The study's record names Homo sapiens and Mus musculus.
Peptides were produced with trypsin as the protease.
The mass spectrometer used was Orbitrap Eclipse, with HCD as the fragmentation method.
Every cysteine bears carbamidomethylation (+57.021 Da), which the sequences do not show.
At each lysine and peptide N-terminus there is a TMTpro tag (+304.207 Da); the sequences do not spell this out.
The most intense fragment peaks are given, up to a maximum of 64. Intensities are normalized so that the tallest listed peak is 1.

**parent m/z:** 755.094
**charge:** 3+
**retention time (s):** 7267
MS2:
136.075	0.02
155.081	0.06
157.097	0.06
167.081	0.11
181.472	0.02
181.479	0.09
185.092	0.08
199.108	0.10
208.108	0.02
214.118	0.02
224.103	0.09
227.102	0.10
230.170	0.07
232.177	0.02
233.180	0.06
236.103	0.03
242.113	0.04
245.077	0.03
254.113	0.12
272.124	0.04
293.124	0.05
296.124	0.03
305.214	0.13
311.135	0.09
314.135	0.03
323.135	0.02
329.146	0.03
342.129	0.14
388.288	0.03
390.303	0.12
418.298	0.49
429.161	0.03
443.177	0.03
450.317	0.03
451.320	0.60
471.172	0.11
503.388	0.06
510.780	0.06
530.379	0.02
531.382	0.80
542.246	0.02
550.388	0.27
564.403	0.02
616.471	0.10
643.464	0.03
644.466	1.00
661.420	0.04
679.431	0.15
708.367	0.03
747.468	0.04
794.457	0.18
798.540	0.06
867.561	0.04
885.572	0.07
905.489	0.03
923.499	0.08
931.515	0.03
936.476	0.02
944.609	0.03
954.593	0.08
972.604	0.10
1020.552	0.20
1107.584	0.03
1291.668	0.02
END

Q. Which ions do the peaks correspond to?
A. y1+ +K 451.320, y2+ +V 550.388, y3+ +E 679.431, y4+ +D 794.457, y5+ +E 923.499, y6+ +P 1020.552, y6++ 510.780, y7+ +S 1107.584, y9+ +PS 1291.668, b1+ +L 418.298, b2+ +L 531.382, b3+ +L 644.466, b5+ +PG 798.540, b6+ +S 885.572, b7+ +S 972.604, y3-H2O+ 661.420, y5-H2O+ 905.489, b6-H2O+ 867.561, b7-H2O+ 954.593, a1+ 390.303, a2+ 503.388, a3+ 616.471, a7+ 944.609, internal-PG 155.081, internal-SP-CO 157.097, internal-SP-H2O 167.081, internal-SP 185.092, internal-PE-CO 199.108, internal-PGS-H2O 224.103, internal-PE 227.102, internal-PGS 242.113, internal-ED 245.077, internal-SSP-H2O 254.113, internal-SSP 272.124, internal-SPE-H2O 296.124, internal-SPE 314.135, internal-PGSS 329.146, internal-PED 342.129, internal-SPED 429.161, internal-PEDE 471.172, tag ion 305.214

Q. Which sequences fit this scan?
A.
#1 LLLPGSSPSSPEDEVK: secure

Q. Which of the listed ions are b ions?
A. b1, b2, b3, b5, b6 and b7.

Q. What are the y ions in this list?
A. y1, y2, y3, y4, y5, y6, y7 and y9.

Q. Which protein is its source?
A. Protein furry homolog (FRY, Q5TBA9, Homo sapiens), residues 1374 to 1389; it is shared, with other genes numbering 1.

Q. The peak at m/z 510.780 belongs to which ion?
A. The ion y6++ gives the peak at m/z 510.780; it corresponds to the last 6 residues (PEDEVK), charge 2+.